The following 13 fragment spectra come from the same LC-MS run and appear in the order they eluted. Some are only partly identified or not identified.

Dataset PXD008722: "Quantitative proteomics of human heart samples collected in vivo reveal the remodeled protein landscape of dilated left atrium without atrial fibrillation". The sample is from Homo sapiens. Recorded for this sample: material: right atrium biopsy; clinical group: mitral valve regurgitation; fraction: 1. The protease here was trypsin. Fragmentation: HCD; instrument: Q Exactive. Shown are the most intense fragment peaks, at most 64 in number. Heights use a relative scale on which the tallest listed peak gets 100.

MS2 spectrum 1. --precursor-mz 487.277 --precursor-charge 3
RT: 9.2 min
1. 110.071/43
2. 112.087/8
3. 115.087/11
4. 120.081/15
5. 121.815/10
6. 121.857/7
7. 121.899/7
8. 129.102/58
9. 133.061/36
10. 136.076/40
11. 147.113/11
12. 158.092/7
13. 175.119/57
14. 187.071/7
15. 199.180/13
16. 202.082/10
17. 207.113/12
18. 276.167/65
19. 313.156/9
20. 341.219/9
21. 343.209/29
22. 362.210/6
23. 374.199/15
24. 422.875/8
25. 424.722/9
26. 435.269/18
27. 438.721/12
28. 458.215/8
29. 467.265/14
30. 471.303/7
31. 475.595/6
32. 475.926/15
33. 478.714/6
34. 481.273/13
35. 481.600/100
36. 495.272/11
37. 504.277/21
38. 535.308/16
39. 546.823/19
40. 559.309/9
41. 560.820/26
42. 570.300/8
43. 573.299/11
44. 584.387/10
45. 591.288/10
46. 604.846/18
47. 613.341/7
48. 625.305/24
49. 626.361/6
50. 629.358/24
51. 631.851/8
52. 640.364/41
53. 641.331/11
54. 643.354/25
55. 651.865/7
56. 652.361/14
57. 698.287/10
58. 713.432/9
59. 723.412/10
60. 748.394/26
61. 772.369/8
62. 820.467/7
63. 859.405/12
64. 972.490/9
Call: YARAERELKPAR
Assignment confidence: very strong
PTMs: none
Intensity explained: 43%
Bonds covered: 7 of 11
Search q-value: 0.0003
Explained peaks:
- immonium R-NH3, 112.087
- immonium Y, 136.076
- y1-NH3, 158.092
- y1, 175.119
- a2, 207.113
- y3, 343.209
- b6^2, 374.199
- y7^2, 435.269
- b7^2, 438.721
- y4, 471.303
- parent-H2O^3, 481.273
- parent-NH3^3, 481.600
- y9^2, 535.308
- b9^2, 559.309
- y5, 584.387
- b5, 591.288
- y10-NH3^2, 604.846
- y11-NH3^2, 640.364
- b11^2, 643.354
- y6, 713.432
- b7-NH3, 859.405
- b8-NH3, 972.490

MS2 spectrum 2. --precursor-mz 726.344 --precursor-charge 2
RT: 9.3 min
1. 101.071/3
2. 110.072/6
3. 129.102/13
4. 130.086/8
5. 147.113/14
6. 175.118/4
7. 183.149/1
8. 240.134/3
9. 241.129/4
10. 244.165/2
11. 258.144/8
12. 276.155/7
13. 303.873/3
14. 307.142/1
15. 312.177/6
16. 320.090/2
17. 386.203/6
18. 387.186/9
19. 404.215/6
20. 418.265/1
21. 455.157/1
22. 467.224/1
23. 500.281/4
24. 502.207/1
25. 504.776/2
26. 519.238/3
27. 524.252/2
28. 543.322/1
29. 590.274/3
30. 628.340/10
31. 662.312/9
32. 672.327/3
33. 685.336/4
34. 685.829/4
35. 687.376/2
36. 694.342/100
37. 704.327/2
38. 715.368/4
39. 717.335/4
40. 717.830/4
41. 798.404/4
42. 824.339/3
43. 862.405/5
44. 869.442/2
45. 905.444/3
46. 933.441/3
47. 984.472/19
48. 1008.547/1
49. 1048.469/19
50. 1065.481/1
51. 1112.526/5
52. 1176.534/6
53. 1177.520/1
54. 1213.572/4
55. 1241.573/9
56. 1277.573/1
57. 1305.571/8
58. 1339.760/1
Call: TRELQSM(ox)ADQEK
Assignment confidence: very strong
PTMs: oxidation on M7
Intensity explained: 83%
Bonds covered: 9 of 11
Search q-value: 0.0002
Explained peaks:
- immonium Q, 101.071
- y1-H2O, 129.102
- y1-NH3, 130.086
- y1, 147.113
- b2-NH3, 241.129
- y2-H2O, 258.144
- y2, 276.155
- y3-H2O, 386.203
- y3-NH3, 387.186
- y3, 404.215
- b8^2, 467.224
- b4, 500.281
- y4-NH3, 502.207
- y4, 519.238
- y5, 590.274
- b5, 628.340
- a6, 687.376
- parent-CH4SO^2, 694.342
- b6, 715.368
- parent-H2O^2, 717.335
- parent-NH3^2, 717.830
- b7-CH4SO, 798.404
- y7, 824.339
- b7, 862.405
- b8-CH4SO, 869.442
- a8, 905.444
- b8, 933.441
- b9-CH4SO, 984.472
- b9, 1048.469
- y9, 1065.481
- b10-CH4SO, 1112.526
- b10, 1176.534
- b11-CH4SO, 1241.573
- a11, 1277.573
- b11, 1305.571

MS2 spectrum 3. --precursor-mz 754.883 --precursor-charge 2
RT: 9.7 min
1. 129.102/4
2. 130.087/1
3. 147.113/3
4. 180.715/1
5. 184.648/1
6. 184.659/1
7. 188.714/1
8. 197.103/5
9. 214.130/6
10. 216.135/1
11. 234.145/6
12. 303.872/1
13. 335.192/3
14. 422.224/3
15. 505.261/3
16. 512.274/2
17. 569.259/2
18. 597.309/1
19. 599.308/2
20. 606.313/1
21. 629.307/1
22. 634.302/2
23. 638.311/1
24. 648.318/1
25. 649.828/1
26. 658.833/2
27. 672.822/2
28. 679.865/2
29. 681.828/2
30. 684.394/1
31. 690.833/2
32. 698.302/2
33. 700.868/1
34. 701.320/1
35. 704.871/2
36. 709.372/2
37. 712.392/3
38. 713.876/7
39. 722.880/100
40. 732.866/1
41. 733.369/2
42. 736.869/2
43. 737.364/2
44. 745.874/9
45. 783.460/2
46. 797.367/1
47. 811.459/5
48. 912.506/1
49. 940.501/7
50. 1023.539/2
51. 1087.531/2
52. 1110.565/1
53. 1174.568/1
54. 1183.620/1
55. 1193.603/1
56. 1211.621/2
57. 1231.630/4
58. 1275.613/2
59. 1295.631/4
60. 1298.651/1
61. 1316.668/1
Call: GRPC(cam)KIVEM(ox)STSK
Assignment confidence: very strong
PTMs: carbamidomethylation on C4 and oxidation on M9
Intensity explained: 83%
Bonds covered: 9 of 12
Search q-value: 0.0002
Explained peaks:
- y1-H2O, 129.102
- y1-NH3, 130.087
- y1, 147.113
- b2-NH3, 197.103
- b2, 214.130
- y2-H2O, 216.135
- y2, 234.145
- y3, 335.192
- y4, 422.224
- y5-CH4SO, 505.261
- y5, 569.259
- b5, 599.308
- b11-H2O^2, 629.307
- y6-CH4SO, 634.302
- b11^2, 638.311
- y11^2, 648.318
- b12-H2O^2, 672.822
- b12^2, 681.828
- a6, 684.394
- y6, 698.302
- b6, 712.392
- parent-CH4SO^2, 722.880
- y7-CH4SO, 733.369
- parent-H2O^2, 745.874
- a7, 783.460
- y7, 797.367
- b7, 811.459
- a8, 912.506
- b8, 940.501
- b9-CH4SO, 1023.539
- b9, 1087.531
- b10-CH4SO, 1110.565
- b10, 1174.568
- b11-CH4SO, 1211.621
- y11-CH4SO, 1231.630
- b11, 1275.613
- y11, 1295.631
- b12-CH4SO, 1298.651

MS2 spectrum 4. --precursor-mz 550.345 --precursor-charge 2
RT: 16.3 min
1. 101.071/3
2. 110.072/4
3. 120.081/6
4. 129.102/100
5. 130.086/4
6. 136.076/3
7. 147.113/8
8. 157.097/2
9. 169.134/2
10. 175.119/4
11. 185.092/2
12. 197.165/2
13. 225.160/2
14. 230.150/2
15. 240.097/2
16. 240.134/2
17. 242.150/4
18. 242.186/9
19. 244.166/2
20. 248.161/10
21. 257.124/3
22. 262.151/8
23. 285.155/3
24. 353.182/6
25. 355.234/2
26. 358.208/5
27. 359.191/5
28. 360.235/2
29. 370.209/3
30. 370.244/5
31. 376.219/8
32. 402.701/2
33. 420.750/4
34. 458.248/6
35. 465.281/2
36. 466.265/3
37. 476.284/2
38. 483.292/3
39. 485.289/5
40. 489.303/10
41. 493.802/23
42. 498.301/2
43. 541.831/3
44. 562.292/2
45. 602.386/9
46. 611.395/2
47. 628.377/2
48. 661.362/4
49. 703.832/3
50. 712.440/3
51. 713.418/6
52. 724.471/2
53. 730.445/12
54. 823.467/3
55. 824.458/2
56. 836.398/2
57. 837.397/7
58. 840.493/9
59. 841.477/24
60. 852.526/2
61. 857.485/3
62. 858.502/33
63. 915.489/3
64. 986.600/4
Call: IKQQLLQTK
Assignment confidence: very strong
PTMs: none
Intensity explained: 77%
Bonds covered: 8 of 8
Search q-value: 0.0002
Explained peaks:
- immonium Q, 101.071
- y1-H2O, 129.102
- y1-NH3, 130.086
- y1, 147.113
- b2-NH3, 225.160
- y2-H2O, 230.150
- QL internal, 242.150
- b2, 242.186
- y2, 248.161
- QQ internal, 257.124
- QLL internal, 355.234
- y3-H2O, 358.208
- y3-NH3, 359.191
- QQL internal, 370.209
- b3, 370.244
- y3, 376.219
- y7-H2O^2, 420.750
- QQLL internal, 483.292
- y8-NH3^2, 485.289
- y4, 489.303
- y8^2, 493.802
- b4, 498.301
- parent-NH3^2, 541.831
- y5, 602.386
- y6-H2O, 712.440
- y6-NH3, 713.418
- b6, 724.471
- y6, 730.445
- y7-H2O, 840.493
- y7-NH3, 841.477
- b7, 852.526
- y7, 858.502
- y8, 986.600

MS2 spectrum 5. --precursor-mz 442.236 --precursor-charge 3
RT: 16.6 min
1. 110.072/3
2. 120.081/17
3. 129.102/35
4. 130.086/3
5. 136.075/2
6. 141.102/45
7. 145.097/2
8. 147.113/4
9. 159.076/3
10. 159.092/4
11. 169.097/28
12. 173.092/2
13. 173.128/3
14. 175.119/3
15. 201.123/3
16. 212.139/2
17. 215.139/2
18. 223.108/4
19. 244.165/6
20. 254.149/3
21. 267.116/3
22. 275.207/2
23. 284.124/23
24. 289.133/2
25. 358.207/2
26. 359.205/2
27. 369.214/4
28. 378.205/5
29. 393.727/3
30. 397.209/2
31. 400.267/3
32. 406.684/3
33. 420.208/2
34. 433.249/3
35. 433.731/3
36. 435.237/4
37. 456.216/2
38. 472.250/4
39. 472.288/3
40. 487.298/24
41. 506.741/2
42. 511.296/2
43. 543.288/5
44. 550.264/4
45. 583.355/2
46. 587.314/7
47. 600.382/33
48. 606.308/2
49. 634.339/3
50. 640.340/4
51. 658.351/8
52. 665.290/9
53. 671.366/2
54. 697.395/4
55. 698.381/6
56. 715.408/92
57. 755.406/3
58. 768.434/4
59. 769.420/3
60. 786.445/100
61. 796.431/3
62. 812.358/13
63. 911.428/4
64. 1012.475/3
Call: IKATVFDDC(cam)KK
Assignment confidence: strong
PTMs: carbamidomethylation on C9
Intensity explained: 18%
Bonds covered: 9 of 10
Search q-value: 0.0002
Explained peaks:
- immonium F, 120.081
- y1-H2O, 129.102
- y1-NH3, 130.086
- y1, 147.113
- y2, 275.207
- y6^2, 406.684
- y3, 435.237
- y7^2, 456.216
- y8^2, 506.741
- y4, 550.264
- y10^2, 606.308
- y5, 665.290
- y6, 812.358
- y7, 911.428
- y8, 1012.475

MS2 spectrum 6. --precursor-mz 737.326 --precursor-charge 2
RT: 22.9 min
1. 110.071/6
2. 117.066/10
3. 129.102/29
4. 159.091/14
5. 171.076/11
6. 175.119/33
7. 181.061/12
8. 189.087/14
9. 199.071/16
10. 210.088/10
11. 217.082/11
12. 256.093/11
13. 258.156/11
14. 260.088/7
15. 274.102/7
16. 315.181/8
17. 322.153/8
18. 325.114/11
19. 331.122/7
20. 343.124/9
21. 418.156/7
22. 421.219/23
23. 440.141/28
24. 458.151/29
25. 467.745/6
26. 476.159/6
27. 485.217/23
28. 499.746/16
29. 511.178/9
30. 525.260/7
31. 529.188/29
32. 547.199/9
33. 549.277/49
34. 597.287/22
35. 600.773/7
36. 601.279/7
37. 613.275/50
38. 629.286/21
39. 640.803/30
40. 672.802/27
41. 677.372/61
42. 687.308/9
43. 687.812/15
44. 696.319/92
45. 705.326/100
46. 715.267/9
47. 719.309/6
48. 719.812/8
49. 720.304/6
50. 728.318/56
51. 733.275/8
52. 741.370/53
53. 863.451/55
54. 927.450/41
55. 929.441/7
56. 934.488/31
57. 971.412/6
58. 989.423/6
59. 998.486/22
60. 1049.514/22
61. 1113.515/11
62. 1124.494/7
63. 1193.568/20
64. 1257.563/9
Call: ESGSDAWKQYM(ox)R
Assignment confidence: very strong
PTMs: oxidation on M11
Intensity explained: 78%
Bonds covered: 11 of 11
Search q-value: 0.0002
Explained peaks:
- immonium W, 159.091
- y1, 175.119
- a2, 189.087
- b2-H2O, 199.071
- b2, 217.082
- b3-H2O, 256.093
- y2-CH4SO, 258.156
- GSD internal, 260.088
- b3, 274.102
- WK internal, 315.181
- y2, 322.153
- GSDA internal, 331.122
- b4-H2O, 343.124
- y3-CH4SO, 421.219
- b5-H2O, 458.151
- y7-CH4SO^2, 467.745
- b5, 476.159
- y3, 485.217
- y7^2, 499.746
- b6-H2O, 529.188
- b6, 547.199
- y4-CH4SO, 549.277
- y10-CH4SO^2, 597.287
- y9^2, 600.773
- y9^2 iso1, 601.279
- y4, 613.275
- y10^2, 629.286
- y11-CH4SO^2, 640.803
- y11^2, 672.802
- y5-CH4SO, 677.372
- parent-CH4SO^2, 705.326
- b7-H2O, 715.267
- parent-H2O^2, 728.318
- b7, 733.275
- y5, 741.370
- y6-CH4SO, 863.451
- y6, 927.450
- y7-CH4SO, 934.488
- b9-H2O, 971.412
- b9, 989.423
- y7, 998.486
- y8-CH4SO, 1049.514
- y8, 1113.515
- y10-CH4SO, 1193.568
- y10, 1257.563

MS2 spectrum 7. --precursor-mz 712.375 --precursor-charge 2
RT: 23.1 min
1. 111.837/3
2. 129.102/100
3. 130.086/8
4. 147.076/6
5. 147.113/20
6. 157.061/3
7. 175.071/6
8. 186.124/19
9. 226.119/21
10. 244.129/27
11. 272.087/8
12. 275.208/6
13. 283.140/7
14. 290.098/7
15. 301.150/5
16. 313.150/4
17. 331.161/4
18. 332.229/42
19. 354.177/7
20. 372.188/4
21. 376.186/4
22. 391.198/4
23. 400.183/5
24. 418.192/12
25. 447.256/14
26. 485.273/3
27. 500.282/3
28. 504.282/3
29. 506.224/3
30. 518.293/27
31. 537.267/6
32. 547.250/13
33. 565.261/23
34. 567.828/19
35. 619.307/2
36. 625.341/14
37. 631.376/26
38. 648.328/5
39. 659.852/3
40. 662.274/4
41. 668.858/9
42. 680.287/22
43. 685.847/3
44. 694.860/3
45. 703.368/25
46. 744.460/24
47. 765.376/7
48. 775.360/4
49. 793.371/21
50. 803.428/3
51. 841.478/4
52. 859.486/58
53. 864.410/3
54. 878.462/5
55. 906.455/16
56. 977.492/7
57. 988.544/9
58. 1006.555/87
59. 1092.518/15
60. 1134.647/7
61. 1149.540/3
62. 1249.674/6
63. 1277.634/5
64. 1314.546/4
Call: SSDKFDIIADGKK
Assignment confidence: very strong
PTMs: none
Intensity explained: 92%
Bonds covered: 12 of 12
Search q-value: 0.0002
Explained peaks:
- y1-H2O, 129.102
- y1-NH3, 130.086
- a2, 147.076
- y1, 147.113
- b2-H2O, 157.061
- b2, 175.071
- GK internal, 186.124
- DK internal, 244.129
- b3-H2O, 272.087
- y2, 275.208
- b3, 290.098
- DGK internal, 301.150
- SDK-H2O internal, 313.150
- SDK internal, 331.161
- y3, 332.229
- ADGK internal, 372.188
- FDI internal, 376.186
- DKF internal, 391.198
- b4-H2O, 400.183
- b4, 418.192
- y4, 447.256
- y5-H2O, 500.282
- KFDI internal, 504.282
- DKFD internal, 506.224
- y5, 518.293
- a5, 537.267
- b5-H2O, 547.250
- b5, 565.261
- y10^2, 567.828
- y11^2, 625.341
- y6, 631.376
- y12-H2O^2, 659.852
- b6-H2O, 662.274
- y12^2, 668.858
- b6, 680.287
- parent-H2O^2, 703.368
- y7, 744.460
- a7, 765.376
- b7-H2O, 775.360
- b7, 793.371
- y8-H2O, 841.478
- y8, 859.486
- a8, 878.462
- b8, 906.455
- b9, 977.492
- y9-H2O, 988.544
- y9, 1006.555
- b10, 1092.518
- y10, 1134.647
- b11, 1149.540
- y11, 1249.674
- b12, 1277.634

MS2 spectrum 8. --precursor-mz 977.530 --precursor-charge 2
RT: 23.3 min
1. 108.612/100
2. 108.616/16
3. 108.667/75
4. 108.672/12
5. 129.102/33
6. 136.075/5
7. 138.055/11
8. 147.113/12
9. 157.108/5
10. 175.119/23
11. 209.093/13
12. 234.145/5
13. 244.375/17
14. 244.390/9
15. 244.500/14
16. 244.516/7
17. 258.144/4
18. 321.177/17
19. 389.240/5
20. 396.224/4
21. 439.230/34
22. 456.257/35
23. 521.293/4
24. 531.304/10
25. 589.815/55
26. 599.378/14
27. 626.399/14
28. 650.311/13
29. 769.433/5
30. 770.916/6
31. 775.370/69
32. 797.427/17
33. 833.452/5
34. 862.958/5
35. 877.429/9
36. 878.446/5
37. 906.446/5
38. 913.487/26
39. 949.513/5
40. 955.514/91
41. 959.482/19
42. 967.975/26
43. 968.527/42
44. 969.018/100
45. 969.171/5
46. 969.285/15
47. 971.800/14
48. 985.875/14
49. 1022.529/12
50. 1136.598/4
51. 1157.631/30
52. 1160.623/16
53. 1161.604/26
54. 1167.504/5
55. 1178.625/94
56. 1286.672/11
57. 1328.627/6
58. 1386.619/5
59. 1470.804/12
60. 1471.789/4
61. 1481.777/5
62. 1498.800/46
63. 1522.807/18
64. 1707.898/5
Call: TKGQPREPQVYTLPPSR
Assignment confidence: strong
PTMs: none
Intensity explained: 30%
Bonds covered: 7 of 16
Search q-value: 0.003
Explained peaks:
- immonium Y, 136.075
- y1-H2O, 157.108
- y1, 175.119
- y4-NH3, 439.230
- y4, 456.257
- a7, 769.433
- b7, 797.427
- y7, 833.452
- y15^2, 862.958
- parent-H2O^2, 968.527
- parent-NH3^2, 969.018
- b9, 1022.529
- y10, 1157.631
- y11, 1286.672
- a13, 1470.804
- b13-NH3, 1481.777
- b13, 1498.800
- y13-NH3, 1522.807

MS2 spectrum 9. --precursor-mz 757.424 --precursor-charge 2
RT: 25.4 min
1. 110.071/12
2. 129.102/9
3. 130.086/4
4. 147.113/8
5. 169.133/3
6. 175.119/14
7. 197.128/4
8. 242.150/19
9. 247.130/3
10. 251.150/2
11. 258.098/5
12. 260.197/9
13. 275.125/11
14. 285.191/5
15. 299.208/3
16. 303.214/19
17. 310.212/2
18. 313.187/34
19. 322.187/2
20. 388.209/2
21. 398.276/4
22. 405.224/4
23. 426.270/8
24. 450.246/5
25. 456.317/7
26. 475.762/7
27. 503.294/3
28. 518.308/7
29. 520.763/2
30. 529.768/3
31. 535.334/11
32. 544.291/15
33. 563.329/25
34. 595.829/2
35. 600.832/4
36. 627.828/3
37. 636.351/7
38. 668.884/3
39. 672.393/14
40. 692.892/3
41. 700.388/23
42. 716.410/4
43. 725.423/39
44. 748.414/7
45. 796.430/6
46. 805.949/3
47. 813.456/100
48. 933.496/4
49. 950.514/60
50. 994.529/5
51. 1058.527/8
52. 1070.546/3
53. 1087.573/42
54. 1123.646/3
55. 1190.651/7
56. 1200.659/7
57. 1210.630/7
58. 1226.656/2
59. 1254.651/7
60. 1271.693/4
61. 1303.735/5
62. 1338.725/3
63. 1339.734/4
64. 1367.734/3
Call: IGGVTERM(ox)PTPVIK
Assignment confidence: weak
Explained peaks:
- y1-H2O, 129.102
- y1-NH3, 130.086
- y1, 147.113
- y2, 260.197
- y4, 456.317
- b10-H2O^2, 520.763
- b10^2, 529.768
- b12^2, 627.828
- parent-CH4SO^2, 725.423
- parent-H2O^2, 748.414
- b8-CH4SO, 796.430
- b10-CH4SO, 994.529
- b10, 1058.527
- y10-CH4SO, 1123.646
- b12-CH4SO, 1190.651
- a12, 1226.656
- b12, 1254.651
- b13-CH4SO, 1303.735
- a13, 1339.734
- b13, 1367.734

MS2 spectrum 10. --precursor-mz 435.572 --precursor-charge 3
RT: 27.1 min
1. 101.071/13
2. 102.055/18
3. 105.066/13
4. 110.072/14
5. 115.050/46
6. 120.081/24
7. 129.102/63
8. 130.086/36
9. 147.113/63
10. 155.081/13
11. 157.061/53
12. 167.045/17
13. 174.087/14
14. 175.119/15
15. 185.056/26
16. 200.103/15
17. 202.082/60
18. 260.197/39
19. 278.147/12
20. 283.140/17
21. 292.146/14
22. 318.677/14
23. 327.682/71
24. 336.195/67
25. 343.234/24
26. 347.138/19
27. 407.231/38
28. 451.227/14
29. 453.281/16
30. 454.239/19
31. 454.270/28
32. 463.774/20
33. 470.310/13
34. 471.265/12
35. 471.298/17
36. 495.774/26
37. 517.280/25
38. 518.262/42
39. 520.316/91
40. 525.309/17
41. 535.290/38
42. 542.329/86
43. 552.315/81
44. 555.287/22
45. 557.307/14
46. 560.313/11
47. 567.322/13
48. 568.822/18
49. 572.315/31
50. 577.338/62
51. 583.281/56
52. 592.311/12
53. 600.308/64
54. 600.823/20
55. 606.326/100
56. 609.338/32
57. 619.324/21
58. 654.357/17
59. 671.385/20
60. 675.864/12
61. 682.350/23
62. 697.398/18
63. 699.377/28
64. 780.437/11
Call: SNLREVAQM(ox)LK
Assignment confidence: very strong
PTMs: oxidation on M9
Intensity explained: 67%
Bonds covered: 10 of 10
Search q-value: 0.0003
Explained peaks:
- immonium Q, 101.071
- immonium E, 102.055
- y1-H2O, 129.102
- y1-NH3, 130.086
- y1, 147.113
- a2, 174.087
- b2-NH3, 185.056
- AQ internal, 200.103
- b2, 202.082
- y2, 260.197
- b5-NH3^2, 292.146
- y3-CH4SO, 343.234
- AQM(ox) internal, 347.138
- y3, 407.231
- b4-NH3, 454.239
- y8-CH4SO^2, 463.774
- b4, 471.265
- y8^2, 495.774
- y4-H2O, 517.280
- y4-NH3, 518.262
- y9-CH4SO^2, 520.316
- y4, 535.290
- y5-CH4SO, 542.329
- y9^2, 552.315
- a5, 572.315
- y10-CH4SO^2, 577.338
- b5-NH3, 583.281
- b5, 600.308
- y10-NH3^2, 600.823
- y5, 606.326
- y10^2, 609.338
- a6, 671.385
- b6-NH3, 682.350
- b6, 699.377

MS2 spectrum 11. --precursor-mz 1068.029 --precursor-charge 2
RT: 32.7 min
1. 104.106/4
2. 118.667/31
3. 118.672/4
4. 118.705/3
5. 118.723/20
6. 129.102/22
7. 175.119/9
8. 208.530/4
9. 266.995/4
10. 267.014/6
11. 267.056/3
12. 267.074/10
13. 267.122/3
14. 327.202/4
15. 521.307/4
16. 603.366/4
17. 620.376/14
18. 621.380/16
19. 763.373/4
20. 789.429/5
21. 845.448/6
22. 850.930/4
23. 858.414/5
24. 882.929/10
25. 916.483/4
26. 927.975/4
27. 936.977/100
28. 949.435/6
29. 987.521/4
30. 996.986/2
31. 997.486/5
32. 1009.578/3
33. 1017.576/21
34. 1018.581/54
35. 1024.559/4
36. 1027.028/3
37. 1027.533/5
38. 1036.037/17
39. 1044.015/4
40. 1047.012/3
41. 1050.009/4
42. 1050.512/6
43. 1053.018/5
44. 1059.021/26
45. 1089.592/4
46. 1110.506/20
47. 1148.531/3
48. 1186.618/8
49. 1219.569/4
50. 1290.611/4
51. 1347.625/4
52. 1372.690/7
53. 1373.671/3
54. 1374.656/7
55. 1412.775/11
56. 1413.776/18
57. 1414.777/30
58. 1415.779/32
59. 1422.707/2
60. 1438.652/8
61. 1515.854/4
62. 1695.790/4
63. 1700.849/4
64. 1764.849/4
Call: FDLSGSRGEAQAAGPSGVSVSR
Assignment confidence: strong
PTMs: none
Intensity explained: 29%
Bonds covered: 8 of 21
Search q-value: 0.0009
Explained peaks:
- y1, 175.119
- b7, 763.373
- y9, 845.448
- y10, 916.483
- y20-H2O^2, 927.975
- y20^2, 936.977
- b9, 949.435
- y11, 987.521
- parent-H2O^2, 1059.021
- b11, 1148.531
- y13, 1186.618
- b12, 1219.569
- b13, 1290.611
- b14, 1347.625
- y15, 1372.690

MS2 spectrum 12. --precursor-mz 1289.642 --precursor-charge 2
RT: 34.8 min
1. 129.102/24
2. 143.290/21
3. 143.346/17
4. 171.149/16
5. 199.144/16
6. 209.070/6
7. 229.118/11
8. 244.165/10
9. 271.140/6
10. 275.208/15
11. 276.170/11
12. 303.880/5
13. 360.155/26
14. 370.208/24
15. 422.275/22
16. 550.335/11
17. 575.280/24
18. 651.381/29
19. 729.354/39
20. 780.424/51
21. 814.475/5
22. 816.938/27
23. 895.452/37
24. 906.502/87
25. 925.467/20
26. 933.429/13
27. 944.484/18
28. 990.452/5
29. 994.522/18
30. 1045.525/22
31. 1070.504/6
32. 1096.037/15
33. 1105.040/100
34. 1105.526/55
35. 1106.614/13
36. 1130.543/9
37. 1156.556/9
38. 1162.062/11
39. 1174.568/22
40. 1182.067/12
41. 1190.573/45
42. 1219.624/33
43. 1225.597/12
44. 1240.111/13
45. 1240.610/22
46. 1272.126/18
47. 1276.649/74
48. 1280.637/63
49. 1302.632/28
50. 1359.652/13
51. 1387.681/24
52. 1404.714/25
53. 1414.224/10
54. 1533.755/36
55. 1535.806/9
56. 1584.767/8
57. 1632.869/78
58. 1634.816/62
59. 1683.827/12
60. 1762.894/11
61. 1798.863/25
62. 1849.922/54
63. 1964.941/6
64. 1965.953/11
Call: VVGNPFDSKTEQGPQVDETQFKK
Assignment confidence: very strong
PTMs: none
Intensity explained: 74%
Bonds covered: 19 of 22
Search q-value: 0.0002
Explained peaks:
- y1-H2O, 129.102
- a2, 171.149
- b2, 199.144
- VGN internal, 271.140
- y2, 275.208
- FK internal, 276.170
- PFD internal, 360.155
- b4, 370.208
- y3, 422.275
- y4, 550.335
- PFDSK internal, 575.280
- y5, 651.381
- b7, 729.354
- y6, 780.424
- y7, 895.452
- y16^2, 925.467
- b9, 944.484
- y8, 994.522
- b10, 1045.525
- b20-NH3^2, 1070.504
- y19-H2O^2, 1096.037
- y19^2, 1105.040
- b11-H2O, 1156.556
- y20^2, 1162.062
- b11, 1174.568
- y21-NH3^2, 1182.067
- y21^2, 1190.573
- y10, 1219.624
- y22^2, 1240.111
- y22^2 iso1, 1240.610
- y11, 1276.649
- parent-H2O^2, 1280.637
- b12, 1302.632
- b13, 1359.652
- y12-NH3, 1387.681
- y12, 1404.714
- y13, 1533.755
- b15, 1584.767
- y14, 1634.816
- b16, 1683.827
- y15, 1762.894
- b17, 1798.863
- y16, 1849.922
- y17, 1964.941
- y17 iso1, 1965.953

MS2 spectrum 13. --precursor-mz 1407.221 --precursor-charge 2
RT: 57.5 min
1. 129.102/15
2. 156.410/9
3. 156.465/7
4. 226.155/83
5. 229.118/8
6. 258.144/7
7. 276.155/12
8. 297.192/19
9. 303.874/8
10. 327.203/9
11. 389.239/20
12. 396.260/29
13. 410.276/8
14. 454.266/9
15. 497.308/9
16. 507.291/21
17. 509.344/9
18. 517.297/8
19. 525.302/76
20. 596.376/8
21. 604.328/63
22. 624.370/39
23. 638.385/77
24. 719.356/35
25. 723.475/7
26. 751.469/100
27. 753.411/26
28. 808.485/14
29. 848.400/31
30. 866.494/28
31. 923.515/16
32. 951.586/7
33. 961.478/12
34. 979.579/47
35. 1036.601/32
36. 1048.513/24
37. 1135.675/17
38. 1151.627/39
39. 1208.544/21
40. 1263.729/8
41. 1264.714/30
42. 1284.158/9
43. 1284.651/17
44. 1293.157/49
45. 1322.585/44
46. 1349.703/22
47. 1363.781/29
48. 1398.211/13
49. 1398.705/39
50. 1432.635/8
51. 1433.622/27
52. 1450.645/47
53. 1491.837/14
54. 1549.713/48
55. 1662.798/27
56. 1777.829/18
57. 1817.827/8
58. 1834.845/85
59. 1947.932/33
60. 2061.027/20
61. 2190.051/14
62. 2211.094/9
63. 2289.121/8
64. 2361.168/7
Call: DLPKAVELLGDIVQNC(cam)SLEDSQIEK
Assignment confidence: very strong
PTMs: carbamidomethylation on C16
Intensity explained: 87%
Bonds covered: 22 of 24
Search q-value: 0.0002
Explained peaks:
- y1-H2O, 129.102
- PK internal, 226.155
- b2, 229.118
- y2-H2O, 258.144
- y2, 276.155
- PKA internal, 297.192
- y3, 389.239
- PKAV internal, 396.260
- LPKA internal, 410.276
- b4, 454.266
- a5, 497.308
- b5-H2O, 507.291
- y4, 517.297
- b5, 525.302
- a6, 596.376
- y5, 604.328
- b6, 624.370
- PKAVEL internal, 638.385
- y6, 719.356
- b7, 753.411
- y7, 848.400
- b8, 866.494
- a9, 951.586
- y8, 961.478
- b9, 979.579
- b10, 1036.601
- y9, 1048.513
- b11, 1151.627
- y10, 1208.544
- b12, 1264.714
- y23-H2O^2, 1284.158
- y23-NH3^2, 1284.651
- y23^2, 1293.157
- y11, 1322.585
- y24^2, 1349.703
- b13, 1363.781
- parent-H2O^2, 1398.211
- parent-NH3^2, 1398.705
- y12-H2O, 1432.635
- y12-NH3, 1433.622
- y12, 1450.645
- b14, 1491.837
- y13, 1549.713
- y14, 1662.798
- y15, 1777.829
- y16-NH3, 1817.827
- y16, 1834.845
- y17, 1947.932
- y18, 2061.027
- y19, 2190.051
- y20, 2289.121